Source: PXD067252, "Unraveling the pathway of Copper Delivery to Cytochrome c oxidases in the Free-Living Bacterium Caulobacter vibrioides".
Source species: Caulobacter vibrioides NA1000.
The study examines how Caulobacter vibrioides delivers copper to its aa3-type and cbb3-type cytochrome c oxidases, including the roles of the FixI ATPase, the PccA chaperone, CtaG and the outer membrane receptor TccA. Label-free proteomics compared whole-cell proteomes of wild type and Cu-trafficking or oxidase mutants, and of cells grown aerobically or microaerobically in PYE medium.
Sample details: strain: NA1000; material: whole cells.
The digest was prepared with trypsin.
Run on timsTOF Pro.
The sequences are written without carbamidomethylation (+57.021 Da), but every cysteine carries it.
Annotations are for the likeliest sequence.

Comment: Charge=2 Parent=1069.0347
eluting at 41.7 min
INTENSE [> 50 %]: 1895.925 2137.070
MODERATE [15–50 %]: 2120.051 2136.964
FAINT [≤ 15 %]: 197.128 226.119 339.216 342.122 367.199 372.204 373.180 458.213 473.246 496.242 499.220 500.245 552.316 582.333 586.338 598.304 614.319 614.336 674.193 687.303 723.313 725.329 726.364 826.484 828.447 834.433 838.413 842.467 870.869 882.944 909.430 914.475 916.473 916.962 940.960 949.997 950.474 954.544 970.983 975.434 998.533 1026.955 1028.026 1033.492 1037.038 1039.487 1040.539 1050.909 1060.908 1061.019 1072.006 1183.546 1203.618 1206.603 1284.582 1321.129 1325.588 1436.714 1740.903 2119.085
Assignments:
367.199	y3+ +GYK
496.242	y4+ +E
1895.925	y16+
614.336	b5+
954.544	b8+ +QLV
586.338	a5+
1037.038	p-CH4SO++
2137.070	p+
Call: QIPQFQLVNPDM(ox)TLEGYK (confidence 0.90)
Mods: oxidation on M12 | Chemical formula: C96H149N23O30S | Precursor error: -0.6 ppm | Bonds covered: 5 of 17 | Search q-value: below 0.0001 | Taxon: Caulobacter vibrioides | Measured neutral mass: 2136.055 Da | Order not fixed by the main ion series: Q1-I2, P3-F5, Q6-V8, N9-L14, G16-K18